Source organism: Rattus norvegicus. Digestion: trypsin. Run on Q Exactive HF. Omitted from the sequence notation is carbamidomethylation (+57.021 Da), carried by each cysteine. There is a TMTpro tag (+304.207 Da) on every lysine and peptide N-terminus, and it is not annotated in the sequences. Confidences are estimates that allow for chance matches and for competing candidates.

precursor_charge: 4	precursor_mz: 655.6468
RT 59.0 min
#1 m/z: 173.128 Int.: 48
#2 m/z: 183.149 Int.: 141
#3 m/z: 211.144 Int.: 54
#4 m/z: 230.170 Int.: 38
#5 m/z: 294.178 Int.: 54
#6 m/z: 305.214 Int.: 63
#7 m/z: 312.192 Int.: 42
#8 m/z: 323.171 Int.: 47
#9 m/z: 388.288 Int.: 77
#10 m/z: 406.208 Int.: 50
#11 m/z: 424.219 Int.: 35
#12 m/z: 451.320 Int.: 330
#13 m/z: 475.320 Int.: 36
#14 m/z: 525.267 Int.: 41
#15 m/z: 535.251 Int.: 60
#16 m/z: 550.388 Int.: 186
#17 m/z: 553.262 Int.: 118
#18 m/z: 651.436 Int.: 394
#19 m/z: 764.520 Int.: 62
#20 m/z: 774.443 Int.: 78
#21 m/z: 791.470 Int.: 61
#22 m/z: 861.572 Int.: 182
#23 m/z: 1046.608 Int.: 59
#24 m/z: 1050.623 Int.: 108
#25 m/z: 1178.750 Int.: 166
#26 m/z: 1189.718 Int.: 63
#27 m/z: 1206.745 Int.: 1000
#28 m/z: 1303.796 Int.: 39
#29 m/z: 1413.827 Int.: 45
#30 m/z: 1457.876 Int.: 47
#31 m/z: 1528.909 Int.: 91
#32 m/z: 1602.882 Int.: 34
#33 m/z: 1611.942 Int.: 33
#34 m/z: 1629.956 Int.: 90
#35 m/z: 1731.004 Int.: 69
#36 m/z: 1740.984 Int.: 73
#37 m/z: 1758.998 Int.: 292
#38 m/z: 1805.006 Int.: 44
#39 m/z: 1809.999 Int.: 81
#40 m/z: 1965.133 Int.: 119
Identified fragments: 183.15 internal PI-28, 211.14 internal PI, 305.21 whole tag, 312.19 internal PIT, 323.17 internal PPGA, 424.22 internal PPGAT, 451.32 y1, 475.32 b2, 550.39 y2, 553.26 internal PPGATE, 651.44 y3, 764.52 y4, 774.44 b5, 861.57 y5, 1178.75 a6, 1189.72 b6-17, 1206.75 b6, 1303.80 b7, 1413.83 y11, 1457.88 b9, 1528.91 b10, 1611.94 b11-18, 1629.96 b11, 1731.00 a12, 1740.98 b12-18, 1759.00 b12
Sequence: GLNGQKPPGATEPITVK (99%)
Chemical formula: C99[13C]21H202N24[15N]6O33 | Calculated mass: 2618.5577 Da | Mass error: +0.1 ppm | Explained intensity: 81% | Bond coverage: 12 of 16 | Observed mass: 2618.558 Da | Residues the ladder does not order: G1-L2, N3-Q5, P8-G9